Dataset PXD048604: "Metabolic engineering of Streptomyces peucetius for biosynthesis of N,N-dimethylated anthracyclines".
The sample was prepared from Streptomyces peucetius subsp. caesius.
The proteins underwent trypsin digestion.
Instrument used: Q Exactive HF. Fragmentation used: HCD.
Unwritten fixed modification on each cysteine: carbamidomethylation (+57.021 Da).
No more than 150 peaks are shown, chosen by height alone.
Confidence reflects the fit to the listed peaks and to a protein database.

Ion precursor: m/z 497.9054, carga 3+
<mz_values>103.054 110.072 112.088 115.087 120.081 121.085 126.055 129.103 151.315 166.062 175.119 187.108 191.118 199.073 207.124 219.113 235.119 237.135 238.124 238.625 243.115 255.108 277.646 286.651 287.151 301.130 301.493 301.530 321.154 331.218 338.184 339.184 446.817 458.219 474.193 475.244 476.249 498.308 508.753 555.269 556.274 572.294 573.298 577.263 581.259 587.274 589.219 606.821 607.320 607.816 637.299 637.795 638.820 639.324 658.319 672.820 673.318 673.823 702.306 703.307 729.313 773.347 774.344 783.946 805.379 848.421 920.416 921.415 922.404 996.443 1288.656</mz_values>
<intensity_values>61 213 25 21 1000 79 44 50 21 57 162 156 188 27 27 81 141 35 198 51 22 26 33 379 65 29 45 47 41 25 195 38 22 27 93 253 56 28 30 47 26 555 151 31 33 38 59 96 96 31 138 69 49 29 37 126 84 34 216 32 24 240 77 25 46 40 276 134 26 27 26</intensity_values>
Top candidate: FAIDRSDDPHYR (confidence 99%)
Modified residues: none
Chemical formula: C65H94N20O21
Share of listed intensity explained: 72%
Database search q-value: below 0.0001
Measured neutral mass: 1490.694 Da
What each peak is:
175.119,y_1
338.184,y_2
475.244,y_3
238.124,y_3++
572.294,y_4
286.651,y_4++
637.299,y_10++
672.820,y_11++
219.113,b_2
805.379,b_7
920.416,b_8
321.154,y_2-NH3
458.219,y_3-NH3
555.269,y_4-NH3
191.118,a_2
207.124,int. PH-CO
235.119,int. PH
301.130,int. HY
474.193,int. DRSD
110.072,imm(H)
112.088,imm(R-NH3)
120.081,imm(F)
121.085,imm(F) M+1
238.625,y_3++ M+1
287.151,y_4++ M+1
339.184,y_2 M+1
476.249,y_3 M+1
556.274,y_4-NH3 M+1
573.298,y_4 M+1
637.795,y_10++ M+1
673.318,y_11++ M+1
673.823,y_11++ M+2
921.415,b_8 M+1